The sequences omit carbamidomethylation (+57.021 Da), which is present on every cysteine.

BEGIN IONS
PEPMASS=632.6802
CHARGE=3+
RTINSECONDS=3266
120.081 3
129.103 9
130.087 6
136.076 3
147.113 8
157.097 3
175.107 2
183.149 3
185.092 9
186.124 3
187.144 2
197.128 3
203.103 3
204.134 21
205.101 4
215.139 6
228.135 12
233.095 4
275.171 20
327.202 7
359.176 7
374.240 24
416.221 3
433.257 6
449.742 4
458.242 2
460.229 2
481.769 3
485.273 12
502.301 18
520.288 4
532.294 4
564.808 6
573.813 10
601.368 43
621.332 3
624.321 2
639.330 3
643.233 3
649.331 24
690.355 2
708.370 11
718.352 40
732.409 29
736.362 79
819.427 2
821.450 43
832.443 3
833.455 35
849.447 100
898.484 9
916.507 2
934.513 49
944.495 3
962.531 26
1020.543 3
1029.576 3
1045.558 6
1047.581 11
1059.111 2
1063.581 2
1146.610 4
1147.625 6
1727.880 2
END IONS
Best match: RLYSESILTTMVQVAGK (confident)
Modified residues: none
Mass error: +0.1 ppm
Cleavages seen: 14 of 16
Species: Homo sapiens
Measured neutral mass: 1895.019 Da
Stretches of unproven order: R1-Y3
Peak identities: y1-18 (129.10); y1-17 (130.09); immonium Y (136.08); y1 (147.11); int. TT-28 (175.11); int. TT-18 (185.09); y2-18 (186.12); int. LT-28 (187.14); int. LT-18 (197.13); int. TT (203.10); y2 (204.13); int. TM-28 (205.10); int. LT (215.14); int. VQ (228.14); int. TM (233.10); y3 (275.17); int. VQV (327.20); int. MVQ (359.18); y4 (374.24); b7-18^2+ (416.22); b3 (433.26); int. MVQV (458.24); b8^2+ (481.77); y5-17 (485.27); y5 (502.30); b4 (520.29); b9^2+ (532.29); b10-18^2+ (573.81); y6 (601.37); a5 (621.33); b11-18^2+ (639.33); b5 (649.33); a6 (708.37); b6-18 (718.35); y7 (732.41); b6 (736.36); a7 (821.45); y8 (833.46); b7 (849.45); b8 (962.53); y10-18 (1029.58); y10 (1047.58); b9 (1063.58); b10-18 (1146.61)

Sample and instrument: Origin (species): Homo sapiens. Fragmentation technique: HCD.